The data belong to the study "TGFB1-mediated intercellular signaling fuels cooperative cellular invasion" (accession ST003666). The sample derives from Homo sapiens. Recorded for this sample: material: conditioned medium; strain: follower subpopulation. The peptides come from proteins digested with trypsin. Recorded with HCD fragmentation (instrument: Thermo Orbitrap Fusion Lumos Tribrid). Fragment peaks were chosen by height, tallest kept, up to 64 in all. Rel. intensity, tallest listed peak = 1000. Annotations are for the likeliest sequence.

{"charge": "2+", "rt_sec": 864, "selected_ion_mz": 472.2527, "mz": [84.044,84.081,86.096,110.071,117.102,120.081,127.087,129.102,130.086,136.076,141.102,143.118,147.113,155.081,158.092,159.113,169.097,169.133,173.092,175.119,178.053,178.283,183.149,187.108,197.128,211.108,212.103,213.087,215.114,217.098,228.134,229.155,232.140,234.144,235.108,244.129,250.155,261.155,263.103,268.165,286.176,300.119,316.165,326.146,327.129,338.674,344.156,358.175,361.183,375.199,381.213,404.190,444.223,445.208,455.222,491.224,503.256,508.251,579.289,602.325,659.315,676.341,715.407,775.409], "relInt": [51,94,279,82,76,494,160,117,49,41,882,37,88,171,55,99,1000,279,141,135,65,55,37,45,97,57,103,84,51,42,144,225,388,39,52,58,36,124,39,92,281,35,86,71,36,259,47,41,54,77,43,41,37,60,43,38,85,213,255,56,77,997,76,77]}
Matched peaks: 175.12 (y1 +R) | 232.14 (y2 +G) | 361.18 (y3 +E) | 508.25 (y4 +F) | 579.29 (y5 +A) | 676.34 (y6 +P) | 338.67 (y6^2) | 775.41 (y7 +V) | 169.10 (b2 +AP) | 268.17 (b3 +V) | 158.09 (y1-NH3) | 215.11 (y2-NH3) | 344.16 (y3-NH3) | 491.22 (y4-NH3) | 659.32 (y6-NH3) | 250.16 (b3-H2O) | 141.10 (a2) | 169.13 (internal PV-CO) | 197.13 (internal PV) | 316.17 (internal PAF) | 445.21 (internal PAFE) | 84.04 (immonium E-H2O) | 120.08 (immonium F)
Assignment: APVPAFEGR (99%)
Precursor error: -1.6 ppm
Bond coverage: 7 of 8
Source protein: Agrin (AGRN, O00468)
Protein positions: 1372-1380
Neutral mass: 942.491 Da
Cleavage: one end was not made by the enzyme